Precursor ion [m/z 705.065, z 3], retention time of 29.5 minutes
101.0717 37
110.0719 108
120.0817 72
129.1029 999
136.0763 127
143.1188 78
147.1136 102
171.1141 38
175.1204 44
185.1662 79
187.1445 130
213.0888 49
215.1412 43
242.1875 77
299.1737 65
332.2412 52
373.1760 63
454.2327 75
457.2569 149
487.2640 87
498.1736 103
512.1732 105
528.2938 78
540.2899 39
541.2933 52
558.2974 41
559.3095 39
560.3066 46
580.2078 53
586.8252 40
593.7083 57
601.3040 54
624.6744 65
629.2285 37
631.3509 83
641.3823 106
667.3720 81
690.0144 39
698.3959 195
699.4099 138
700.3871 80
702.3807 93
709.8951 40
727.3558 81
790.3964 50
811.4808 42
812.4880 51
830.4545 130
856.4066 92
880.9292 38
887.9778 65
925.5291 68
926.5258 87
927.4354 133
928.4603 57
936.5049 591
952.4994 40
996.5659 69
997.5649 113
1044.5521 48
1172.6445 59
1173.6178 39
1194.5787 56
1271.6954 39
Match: IKPDLQFVKDVQAAGGEAVK
P(correct): 99%
Calculated monoisotopic mass: 2112.1579 Da | Observed mass: 2112.173 Da | Residues the ladder does not order: L5-Q6, D10-Q12, G15-V19
Explained peaks:
- 101.0717: imm(Q)
- 120.0817: imm(F)
- 129.1029: y1-H2O
- 147.1136: y1
- 242.1875: b2
- 299.1737: int VQA
- 454.2327: int PDLQ
- 560.3066: y6
- 586.8252: y12^2+
- 601.3040: int PDLQF
- 624.6744: y18^3+
- 631.3509: y7
- 667.3720: y19^3+
- 702.3807: y8
- 709.8951: y14^2+
- 830.4545: y16^2+
- 887.9778: y17^2+
- 936.5049: y18^2+
- 1044.5521: y11
- 1172.6445: y12
- 1271.6954: y13

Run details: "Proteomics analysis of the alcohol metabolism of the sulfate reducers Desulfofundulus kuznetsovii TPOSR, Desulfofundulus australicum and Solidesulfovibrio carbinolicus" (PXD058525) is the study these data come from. The sample: material: cells; genotype: wild type; treatment: electron donor: methanol; dose: 20 mM; medium: sulfate basal medium with cobalt and vitamin B12; time: mid-exponential phase. The protein sample was treated with trypsin for digestion. Fragment spectra were generated by HCD and measured on Orbitrap Exploris 480.